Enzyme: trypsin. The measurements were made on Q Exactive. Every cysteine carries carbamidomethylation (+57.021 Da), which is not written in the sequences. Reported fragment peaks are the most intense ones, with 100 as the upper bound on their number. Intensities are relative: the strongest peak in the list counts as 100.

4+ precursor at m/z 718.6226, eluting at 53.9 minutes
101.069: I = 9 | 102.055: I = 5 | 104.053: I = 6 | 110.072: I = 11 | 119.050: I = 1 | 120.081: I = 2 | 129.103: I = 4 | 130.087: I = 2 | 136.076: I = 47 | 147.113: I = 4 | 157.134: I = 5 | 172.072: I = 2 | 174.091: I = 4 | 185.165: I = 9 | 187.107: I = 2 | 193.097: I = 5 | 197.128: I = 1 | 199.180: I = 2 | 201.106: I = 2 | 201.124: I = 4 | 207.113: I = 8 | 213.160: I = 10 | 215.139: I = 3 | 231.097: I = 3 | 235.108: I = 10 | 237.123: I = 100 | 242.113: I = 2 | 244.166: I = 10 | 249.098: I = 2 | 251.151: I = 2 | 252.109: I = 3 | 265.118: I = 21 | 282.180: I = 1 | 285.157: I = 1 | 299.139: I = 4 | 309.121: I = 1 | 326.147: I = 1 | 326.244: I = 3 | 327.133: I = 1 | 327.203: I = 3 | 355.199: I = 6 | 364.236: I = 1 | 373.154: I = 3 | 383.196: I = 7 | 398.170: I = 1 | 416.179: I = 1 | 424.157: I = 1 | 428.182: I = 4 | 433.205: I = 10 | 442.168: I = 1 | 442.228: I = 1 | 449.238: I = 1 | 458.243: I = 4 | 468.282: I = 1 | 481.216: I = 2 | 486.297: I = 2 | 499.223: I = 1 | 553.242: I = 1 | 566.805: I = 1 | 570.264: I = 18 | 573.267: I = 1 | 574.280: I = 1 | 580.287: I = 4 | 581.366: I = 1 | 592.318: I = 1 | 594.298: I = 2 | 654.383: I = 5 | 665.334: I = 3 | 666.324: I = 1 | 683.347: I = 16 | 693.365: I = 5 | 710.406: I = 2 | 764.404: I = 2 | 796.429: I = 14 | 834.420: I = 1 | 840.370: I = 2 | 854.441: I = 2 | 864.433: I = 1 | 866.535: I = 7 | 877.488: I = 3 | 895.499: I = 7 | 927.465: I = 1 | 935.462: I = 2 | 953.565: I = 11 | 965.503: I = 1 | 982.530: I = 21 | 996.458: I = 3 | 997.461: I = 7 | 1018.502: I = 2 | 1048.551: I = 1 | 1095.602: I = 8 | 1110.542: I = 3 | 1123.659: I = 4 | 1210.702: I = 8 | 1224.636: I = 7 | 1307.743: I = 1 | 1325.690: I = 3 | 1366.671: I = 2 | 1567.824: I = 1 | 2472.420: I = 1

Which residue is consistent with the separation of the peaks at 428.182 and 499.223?
Between the peaks lies a gap of 71.041, matching alanine (A), for which the residue mass is 71.037.

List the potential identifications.
TYYAITNQHVIGNATEISVILHNGDK
Confidence in the match: very high, 99%
Close rivals: -

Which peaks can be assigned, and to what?
147.113: y1, 433.205: y4, 570.264: y5, 683.347: y6, 796.429: y7, 895.499: y8, 982.530: y9, 1095.602: y10, 1325.690: y12, 1567.824: y15, 265.118: b2, 428.182: b3, 499.223: b4, 129.103: y1-H2O, 130.087: y1-NH3, 416.179: y4-NH3, 553.242: y5-NH3, 665.334: y6-H2O, 666.324: y6-NH3, 877.488: y8-H2O, 965.503: y9-NH3, 481.216: b4-H2O, 594.298: b5-H2O, 237.123: a2, 172.072: int. GN, 185.165: int. VI-CO, 187.107: int. SV, 197.128: int. IT-H2O, 201.124: int. IS, 207.113: int. YA-CO, 213.160: int. VI, 215.139: int. IT, 231.097: int. TE, 235.108: int. YA, 251.151: int. LH, 252.109: int. HN, 285.157: int. IGN, 299.139: int. YY-CO, 326.244: int. VIL, 327.133: int. YY, 364.236: int. ILH, 398.170: int. YYA, 424.157: int. HNGD, 449.238: int. YAIT, 102.055: imm E, 110.072: imm H, 136.076: imm Y

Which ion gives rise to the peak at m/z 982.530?
What appears at m/z 982.530 is y9, namely the last 9 residues (SVILHNGDK), charge 1+.

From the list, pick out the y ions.
y1, y4, y5, y6, y7, y8, y9, y10, y12 and y15.

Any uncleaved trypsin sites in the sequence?
No, none.